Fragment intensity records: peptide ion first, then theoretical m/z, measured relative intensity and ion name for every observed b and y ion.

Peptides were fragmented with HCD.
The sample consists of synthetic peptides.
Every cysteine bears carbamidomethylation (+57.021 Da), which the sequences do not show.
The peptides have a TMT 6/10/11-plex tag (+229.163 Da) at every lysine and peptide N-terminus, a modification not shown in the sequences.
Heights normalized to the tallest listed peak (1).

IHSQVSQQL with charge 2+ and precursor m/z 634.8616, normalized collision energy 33
132.102 (0.090) "y1"
260.160 (0.360) "y2"
343.254 (0.160) "b1"
348.206 (1.000) "b4^2+"
388.219 (0.060) "y3"
397.740 (0.790) "b5^2+"
441.256 (0.410) "b6^2+"
475.251 (0.050) "y4"
480.313 (0.400) "b2"
505.285 (0.760) "b7^2+"
567.345 (0.270) "b3"
569.314 (0.480) "b8^2+"
695.404 (0.850) "b4"
794.472 (0.840) "b5"
881.504 (0.390) "b6"
1009.563 (0.300) "b7"

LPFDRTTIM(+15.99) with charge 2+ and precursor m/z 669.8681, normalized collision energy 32
166.053 (0.140) "y1"
279.137 (0.050) "y2"
343.254 (1.000) "b1"
429.755 (0.080) "b5^2+"
480.279 (0.020) "b6^2+"
498.745 (0.020) "y8^2+"
530.803 (0.110) "b7^2+"
587.345 (0.240) "b8^2+"
637.334 (0.100) "y5"
702.402 (0.290) "b4"
752.361 (0.030) "y6"
996.482 (0.730) "y8"
1060.599 (0.030) "b7"
1173.683 (0.020) "b8"

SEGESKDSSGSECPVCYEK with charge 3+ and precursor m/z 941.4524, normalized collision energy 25
317.202 (0.030) "b1"
376.276 (0.170) "y1"
446.245 (0.090) "b2"
505.318 (0.090) "y2"
512.770 (0.120) "y6^2+"
538.803 (0.060) "b6^2+"
592.786 (0.090) "y7^2+"
596.317 (1.000) "b7^2+"
632.309 (0.100) "b4"
639.833 (0.050) "b8^2+"
668.382 (0.120) "y3"
683.349 (0.130) "b9^2+"
711.859 (0.050) "b10^2+"
755.375 (0.070) "b11^2+"
819.897 (0.390) "b12^2+"
828.412 (0.230) "y4"
899.912 (0.590) "b13^2+"
997.972 (0.280) "b15^2+"
1024.533 (0.360) "y6"
1077.988 (0.160) "b16^2+"
1096.024 (0.130) "y15^2+"
1184.564 (0.150) "y7"
1189.056 (0.180) "y17^2+"
1191.626 (0.030) "b7"
1224.041 (0.230) "b18^2+"
1253.578 (0.040) "y18^2+"
1457.660 (0.040) "y10"
1631.724 (0.200) "y12"
1638.786 (0.030) "b12"

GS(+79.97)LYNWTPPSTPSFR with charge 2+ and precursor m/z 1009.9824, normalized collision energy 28
175.119 (0.170) "y1"
287.192 (0.080) "b1"
322.187 (0.030) "y2"
454.190 (0.090) "b2"
506.272 (0.210) "y4"
567.274 (0.030) "b3"
607.320 (0.070) "y5"
730.337 (0.120) "b4"
791.405 (0.070) "y7"
844.380 (0.120) "b5"
888.457 (1.000) "y8"
989.505 (0.300) "y9"
1030.460 (0.100) "b6"
1131.507 (0.090) "b7"
1175.584 (0.130) "y10"
1289.627 (0.110) "y11"
1452.691 (0.090) "y12"
1565.775 (0.100) "y13"

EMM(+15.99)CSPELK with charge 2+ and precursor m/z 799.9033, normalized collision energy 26
359.213 (0.690) "b1"
376.276 (0.860) "y1"
489.360 (0.750) "y2"
490.253 (0.410) "b2"
620.800 (0.060) "y8^2+"
637.289 (0.240) "b3"
715.455 (1.000) "y4"
797.319 (0.200) "b4"
802.487 (0.420) "y5"
884.351 (0.500) "b5"
962.518 (0.400) "y6"
1109.553 (0.220) "y7"
1110.447 (0.460) "b7"
1223.531 (0.420) "b8"
1240.594 (0.310) "y8"

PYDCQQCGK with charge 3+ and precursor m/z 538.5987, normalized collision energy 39
297.168 (0.050) "y3^2+"
376.276 (0.450) "y1"
433.297 (1.000) "y2"
490.286 (0.470) "b2"
593.328 (0.850) "y3"
605.313 (0.730) "b3"
721.386 (0.290) "y4"
765.344 (0.090) "b4"
849.445 (0.050) "y5"
893.402 (0.060) "b5"

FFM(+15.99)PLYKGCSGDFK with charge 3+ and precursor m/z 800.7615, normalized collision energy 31
376.276 (0.170) "y1"
377.239 (0.510) "b1"
523.344 (1.000) "y2"
524.307 (0.270) "b2"
638.371 (0.050) "y3"
671.342 (0.290) "b3"
678.871 (0.190) "y8^2+"
695.393 (0.120) "y4"
701.404 (0.210) "b7^2+"
729.915 (0.060) "b8^2+"
760.403 (0.200) "y9^2+"
782.425 (0.180) "y5"
809.930 (0.050) "b9^2+"
816.945 (0.050) "y10^2+"
853.446 (0.050) "b10^2+"
865.471 (0.940) "y11^2+"
881.479 (0.060) "b5"
881.957 (0.020) "b11^2+"
938.989 (0.120) "y12^2+"
939.470 (0.520) "b12^2+"
942.455 (0.080) "y6"
999.477 (0.320) "y7"
1012.523 (0.200) "y13^2+"
1044.543 (0.060) "b6"
1356.735 (0.050) "y8"
1519.798 (0.030) "y9"
1729.935 (0.020) "y11"

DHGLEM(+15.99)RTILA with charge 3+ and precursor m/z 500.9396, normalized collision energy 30
203.139 (0.300) "y2"
241.632 (0.370) "b2^2+"
270.142 (0.530) "b3^2+"
326.684 (0.180) "b4^2+"
345.197 (0.160) "b1"
391.206 (0.170) "b5^2+"
464.723 (0.020) "b6^2+"
482.256 (0.210) "b2"
539.278 (0.320) "b3"
542.774 (0.060) "b7^2+"
573.372 (0.040) "y5"
578.811 (0.010) "y10^2+"
593.298 (0.400) "b8^2+"
649.840 (1.000) "b9^2+"
652.362 (0.040) "b4"
706.382 (0.190) "b10^2+"
720.407 (0.080) "y6"
781.404 (0.020) "b5"
849.450 (0.120) "y7"
962.534 (0.020) "y8"
1019.555 (0.020) "y9"

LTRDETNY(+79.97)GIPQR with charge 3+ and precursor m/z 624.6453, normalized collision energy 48
175.119 (1.000) "y1"
200.619 (0.050) "y3^2+"
300.705 (0.120) "b3^2+"
303.178 (0.120) "y2"
343.254 (0.260) "b1"
358.219 (0.340) "b4^2+"
400.230 (0.700) "y3"
422.740 (0.080) "b5^2+"
444.302 (0.120) "b2"
473.264 (0.040) "b6^2+"
513.314 (0.040) "y4"
530.285 (0.230) "b7^2+"
570.336 (0.120) "y5"
600.403 (0.020) "b3"
651.800 (0.070) "b8^2+"
680.311 (0.050) "b9^2+"
715.430 (0.030) "b4"
813.365 (0.030) "y6"
844.473 (0.010) "b5"
927.408 (0.020) "y7"
1028.456 (0.010) "y8"
1059.563 (0.020) "b7"